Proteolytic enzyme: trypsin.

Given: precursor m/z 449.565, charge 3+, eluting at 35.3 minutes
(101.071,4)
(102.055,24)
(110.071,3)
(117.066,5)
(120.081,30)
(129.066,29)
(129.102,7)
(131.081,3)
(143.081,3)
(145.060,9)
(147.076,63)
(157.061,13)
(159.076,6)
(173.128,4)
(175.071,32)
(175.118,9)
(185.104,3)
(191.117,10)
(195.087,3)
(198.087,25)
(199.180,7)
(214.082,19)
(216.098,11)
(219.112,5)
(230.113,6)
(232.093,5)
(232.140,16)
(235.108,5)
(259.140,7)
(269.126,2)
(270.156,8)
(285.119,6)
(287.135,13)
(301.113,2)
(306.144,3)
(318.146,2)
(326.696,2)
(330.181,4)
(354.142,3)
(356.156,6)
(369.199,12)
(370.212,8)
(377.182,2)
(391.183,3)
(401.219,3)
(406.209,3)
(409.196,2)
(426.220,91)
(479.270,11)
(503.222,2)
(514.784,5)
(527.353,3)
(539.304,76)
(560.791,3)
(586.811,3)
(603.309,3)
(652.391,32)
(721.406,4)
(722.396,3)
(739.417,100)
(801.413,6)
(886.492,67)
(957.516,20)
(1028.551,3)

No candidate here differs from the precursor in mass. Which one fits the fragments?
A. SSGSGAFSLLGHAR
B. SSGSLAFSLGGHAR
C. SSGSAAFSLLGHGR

(C)

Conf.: 0.99
Interpreted peaks: 110.071 Imm-H, 117.066 internal SG-CO, 120.081 Imm-F, 131.081 internal SA-CO, 143.081 internal AA, 145.060 internal SG, 147.076 a2, 157.061 b2-H2O, 159.076 internal SA, 175.071 b2, 175.118 y1, 185.104 y3++, 191.117 internal AF-CO, 195.087 internal GH, 198.087 internal GSA-H2O, 214.082 b3-H2O, 216.098 internal GSA, 219.112 internal AF, 230.113 internal SAA, 232.093 b3, 232.140 y2, 235.108 internal FS, 270.156 y5++, 287.135 internal GSAA, 301.113 b4-H2O, 306.144 internal AFS, 326.696 y6++, 369.199 y3, 370.212 y7++, 377.182 internal SAAF, 409.196 y4-NH3, 426.220 y4, 479.270 y9++, 514.784 y10++, 539.304 y5, 586.811 y12++, 652.391 y6, 721.406 y7-H2O, 722.396 y7-NH3, 739.417 y7, 886.492 y8, 957.516 y9, 1028.551 y10